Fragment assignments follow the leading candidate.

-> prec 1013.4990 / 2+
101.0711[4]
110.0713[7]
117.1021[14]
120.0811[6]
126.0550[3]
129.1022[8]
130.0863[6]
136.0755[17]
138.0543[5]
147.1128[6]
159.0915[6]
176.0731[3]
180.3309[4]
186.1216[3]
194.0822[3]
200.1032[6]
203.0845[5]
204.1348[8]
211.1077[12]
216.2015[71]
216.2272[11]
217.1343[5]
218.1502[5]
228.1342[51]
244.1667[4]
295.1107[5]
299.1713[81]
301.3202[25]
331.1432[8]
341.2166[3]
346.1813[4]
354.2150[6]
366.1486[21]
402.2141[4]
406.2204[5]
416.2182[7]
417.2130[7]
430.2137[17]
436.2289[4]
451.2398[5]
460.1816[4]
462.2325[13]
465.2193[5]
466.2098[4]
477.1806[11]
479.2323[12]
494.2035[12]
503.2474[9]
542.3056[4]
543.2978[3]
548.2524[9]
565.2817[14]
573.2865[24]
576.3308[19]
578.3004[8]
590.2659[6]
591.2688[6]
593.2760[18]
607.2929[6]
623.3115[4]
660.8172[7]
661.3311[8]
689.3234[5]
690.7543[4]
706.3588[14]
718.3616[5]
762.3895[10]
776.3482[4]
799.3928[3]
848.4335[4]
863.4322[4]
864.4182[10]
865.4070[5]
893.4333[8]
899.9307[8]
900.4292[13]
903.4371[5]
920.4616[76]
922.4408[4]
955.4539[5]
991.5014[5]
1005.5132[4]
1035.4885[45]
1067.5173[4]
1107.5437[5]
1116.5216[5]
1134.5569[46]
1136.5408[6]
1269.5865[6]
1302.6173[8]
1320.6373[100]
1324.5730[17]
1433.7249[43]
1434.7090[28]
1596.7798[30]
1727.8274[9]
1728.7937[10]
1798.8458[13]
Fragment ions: Imm-Q at 101.0711, y1-H2O at 129.1022, y1-NH3 at 130.0863, Imm-Y at 136.0755, y1 at 147.1128, Imm-W at 159.0915, internal QA at 200.1032, internal AM at 203.0845, b2-NH3 at 211.1077, b2 at 228.1342, internal MY at 295.1107, b3 at 299.1713, internal QAM at 331.1432, internal AMY at 366.1486, a4 at 402.2141, y3 at 406.2204, b4 at 430.2137, internal AMYI at 479.2323, internal QAMY at 494.2035, a5 at 565.2817, y5 at 576.3308, b5 at 593.2760, y12²⁺ at 660.8172, b6-NH3 at 689.3234, b6 at 706.3588, y7 at 762.3895, y8 at 863.4322, y15²⁺ at 864.4182, y16²⁺ at 899.9307, y16²⁺+i at 900.4292, y9-NH3 at 903.4371, y9 at 920.4616, y17-NH3²⁺ at 955.4539, b8 at 991.5014, y10 at 1035.4885, y11 at 1134.5569, y12-H2O at 1302.6173, y12 at 1320.6373, y13 at 1433.7249, y14 at 1596.7798, y15 at 1727.8274, y16 at 1798.8458
Peptide matches:
  VQAMYIWVDGTGEGLRCK	99%
Modifications: none | Chemical formula: C89H140N24O26S2 | Error: +1.1 ppm | Share of listed intensity explained: 63% | Cleavages seen: 13 of 17 | Species: Mus musculus | Neutral mass: 2024.983 Da

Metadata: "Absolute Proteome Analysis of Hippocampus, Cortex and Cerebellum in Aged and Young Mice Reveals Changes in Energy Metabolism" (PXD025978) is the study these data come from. Sample species: Mus musculus. Recorded for this sample: strain: C57BL/10J; extract: SDS lysate, MED FASP LysC and trypsin digest. Cleavage enzyme: trypsin. How were the spectra acquired? On Q Exactive HF, using HCD.